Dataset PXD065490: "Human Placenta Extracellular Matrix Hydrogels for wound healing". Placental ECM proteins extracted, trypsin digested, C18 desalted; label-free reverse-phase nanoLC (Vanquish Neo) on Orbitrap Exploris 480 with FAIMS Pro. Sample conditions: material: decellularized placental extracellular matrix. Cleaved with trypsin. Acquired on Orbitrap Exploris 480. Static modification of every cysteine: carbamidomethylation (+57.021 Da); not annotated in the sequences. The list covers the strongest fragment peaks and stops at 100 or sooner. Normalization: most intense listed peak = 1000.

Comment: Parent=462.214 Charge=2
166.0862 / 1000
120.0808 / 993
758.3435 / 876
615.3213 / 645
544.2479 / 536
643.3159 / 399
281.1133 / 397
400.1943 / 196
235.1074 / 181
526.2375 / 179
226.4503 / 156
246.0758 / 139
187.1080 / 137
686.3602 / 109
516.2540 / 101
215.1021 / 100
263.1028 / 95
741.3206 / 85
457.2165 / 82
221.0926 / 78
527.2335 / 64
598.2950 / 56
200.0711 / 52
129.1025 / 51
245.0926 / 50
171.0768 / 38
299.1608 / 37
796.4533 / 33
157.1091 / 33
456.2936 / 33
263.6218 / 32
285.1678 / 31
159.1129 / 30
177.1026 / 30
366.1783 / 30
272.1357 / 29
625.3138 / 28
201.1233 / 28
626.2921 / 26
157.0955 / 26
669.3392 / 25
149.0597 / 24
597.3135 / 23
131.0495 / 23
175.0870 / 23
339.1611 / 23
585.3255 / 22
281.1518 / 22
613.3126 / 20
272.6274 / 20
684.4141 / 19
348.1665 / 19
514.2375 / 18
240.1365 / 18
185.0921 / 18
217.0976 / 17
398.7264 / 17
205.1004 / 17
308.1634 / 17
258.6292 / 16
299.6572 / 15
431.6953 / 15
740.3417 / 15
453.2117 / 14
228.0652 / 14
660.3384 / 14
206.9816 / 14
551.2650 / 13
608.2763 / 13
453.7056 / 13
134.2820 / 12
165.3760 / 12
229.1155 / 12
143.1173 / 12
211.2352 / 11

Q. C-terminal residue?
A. Phenylalanine (F)

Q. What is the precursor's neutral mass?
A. Subtract 1.00728 from the m/z and multiply the result by 2: 922.413 Da.

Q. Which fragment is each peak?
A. 166.0862 y1 | 281.1133 y2 | 285.1678 b2 | 400.1943 b3 | 457.2165 b4 | 544.2479 b5 | 272.6274 b5++ | 643.3159 b6 | 758.3435 b7 | 263.1028 y2-H2O | 526.2375 b5-H2O | 263.6218 b5-H2O++ | 626.2921 b6-NH3 | 741.3206 b7-NH3 | 516.2540 a5 | 615.3213 a6 | 453.2117 prec-H2O++ | 453.7056 prec-NH3++ | 159.1129 int. SV-CO | 187.1080 int. SV | 215.1021 int. VD | 120.0808 imm(F)

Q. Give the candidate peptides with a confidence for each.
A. RQDGSVDF, near certain

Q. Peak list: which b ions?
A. b2, b3, b4, b5, b6 and b7.